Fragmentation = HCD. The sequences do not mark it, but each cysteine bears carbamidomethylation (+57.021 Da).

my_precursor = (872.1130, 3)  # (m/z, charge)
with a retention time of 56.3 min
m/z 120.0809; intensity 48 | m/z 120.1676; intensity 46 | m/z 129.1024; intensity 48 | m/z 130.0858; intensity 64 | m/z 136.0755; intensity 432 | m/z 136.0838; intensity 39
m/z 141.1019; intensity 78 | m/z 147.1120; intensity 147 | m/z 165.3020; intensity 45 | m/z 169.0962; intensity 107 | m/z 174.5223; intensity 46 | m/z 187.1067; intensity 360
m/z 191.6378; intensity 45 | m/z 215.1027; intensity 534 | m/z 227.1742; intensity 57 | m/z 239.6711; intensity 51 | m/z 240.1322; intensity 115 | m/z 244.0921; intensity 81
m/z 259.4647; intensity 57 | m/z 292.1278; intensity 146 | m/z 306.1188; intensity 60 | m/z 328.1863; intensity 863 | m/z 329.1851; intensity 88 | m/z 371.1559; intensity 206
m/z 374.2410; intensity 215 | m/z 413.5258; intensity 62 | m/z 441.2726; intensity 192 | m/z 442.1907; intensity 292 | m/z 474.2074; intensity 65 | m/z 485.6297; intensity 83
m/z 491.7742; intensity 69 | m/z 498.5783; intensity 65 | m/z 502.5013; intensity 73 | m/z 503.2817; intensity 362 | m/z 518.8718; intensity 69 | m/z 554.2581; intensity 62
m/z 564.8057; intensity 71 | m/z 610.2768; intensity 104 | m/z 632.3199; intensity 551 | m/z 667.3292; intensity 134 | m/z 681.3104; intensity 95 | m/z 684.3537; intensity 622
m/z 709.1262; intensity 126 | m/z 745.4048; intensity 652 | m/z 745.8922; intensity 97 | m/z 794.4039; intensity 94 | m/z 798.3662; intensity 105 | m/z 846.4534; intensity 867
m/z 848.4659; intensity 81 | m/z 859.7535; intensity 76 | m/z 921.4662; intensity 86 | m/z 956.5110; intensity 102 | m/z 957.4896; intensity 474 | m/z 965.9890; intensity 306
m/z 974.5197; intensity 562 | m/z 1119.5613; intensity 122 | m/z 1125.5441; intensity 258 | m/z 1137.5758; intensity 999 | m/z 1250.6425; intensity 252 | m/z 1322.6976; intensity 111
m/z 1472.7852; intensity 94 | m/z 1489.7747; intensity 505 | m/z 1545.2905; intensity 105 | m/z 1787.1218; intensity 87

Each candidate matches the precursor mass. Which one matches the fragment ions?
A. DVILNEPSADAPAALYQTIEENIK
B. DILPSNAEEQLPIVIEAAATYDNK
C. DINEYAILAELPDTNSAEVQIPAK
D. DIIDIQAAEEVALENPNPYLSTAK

A.

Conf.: 0.99
Explained peaks:
129.1024,y1-H2O
130.0858,y1-NH3
136.0755,Imm-Y
141.1019,internal AP-CO
147.1120,y1
169.0962,internal AP
187.1067,a2
215.1027,b2
227.1742,internal IL
240.1322,internal APA
244.0921,internal NE
292.1278,internal YQ
328.1863,b3
371.1559,internal PSAD
374.2410,y3
441.2726,b4
442.1907,internal PSADA
503.2817,y4
632.3199,y5
667.3292,b6-NH3
684.3537,b6
745.4048,y6
846.4534,y7
921.4662,b9-H2O
956.5110,y8-H2O
957.4896,y8-NH3
965.9890,y18++
974.5197,y8
1119.5613,y9-H2O
1125.5441,b11
1137.5758,y9
1250.6425,y10
1472.7852,y13-NH3
1489.7747,y13